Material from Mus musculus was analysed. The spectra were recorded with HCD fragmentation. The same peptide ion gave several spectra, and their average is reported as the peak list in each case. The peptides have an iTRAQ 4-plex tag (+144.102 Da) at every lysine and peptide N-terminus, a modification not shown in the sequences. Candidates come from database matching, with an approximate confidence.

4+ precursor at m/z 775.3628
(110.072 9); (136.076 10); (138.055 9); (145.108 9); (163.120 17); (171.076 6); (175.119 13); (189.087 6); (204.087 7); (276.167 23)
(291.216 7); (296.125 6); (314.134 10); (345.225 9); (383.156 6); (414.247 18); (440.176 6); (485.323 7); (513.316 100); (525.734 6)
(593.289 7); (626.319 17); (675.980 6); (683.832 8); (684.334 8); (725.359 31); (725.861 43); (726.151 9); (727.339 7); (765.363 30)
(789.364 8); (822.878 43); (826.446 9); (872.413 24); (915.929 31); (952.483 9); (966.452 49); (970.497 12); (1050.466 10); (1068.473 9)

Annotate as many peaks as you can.
b4-H3PO4 513.316 | y15^2 966.452 | y12^2 822.878 | y14^2 915.929 | y11^2 765.363 | y13^2 872.413 | y2 276.167 | b3-H3PO4 414.247 | y9^2 626.319 | y1 175.119 | b9-H3PO4 970.497 | Y immonium 136.076 | int(PTD) 314.134 | b9-H2O 1050.466 | b2 345.225 | b7-H3PO4 826.446 | tag ion 145.108 | b9 1068.473 | y10^2 iso1 684.334 | y10^2 683.832 | y5 593.289 | int(TS) 189.087 | int(PTD-H2O) 296.125 | int(TS-H2O) 171.076

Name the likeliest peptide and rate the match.
SLS[+79.9663]VPTDSGVTSVDYDEEQKTSETR
Match confidence: probable, 90%
Also possible: S[+79.9663]LSVPTDSGVTSVDYDEEQKTSETR (outside chance, 5%)
These differ only in where the modification sits.

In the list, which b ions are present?
b2 and b9.

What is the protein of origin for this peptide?
NHS-like protein 2 (Nhsl2, B1AXH1), residues 497 to 521.

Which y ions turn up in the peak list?
y1, y2, y5, y9, y10, y11, y12, y13, y14 and y15.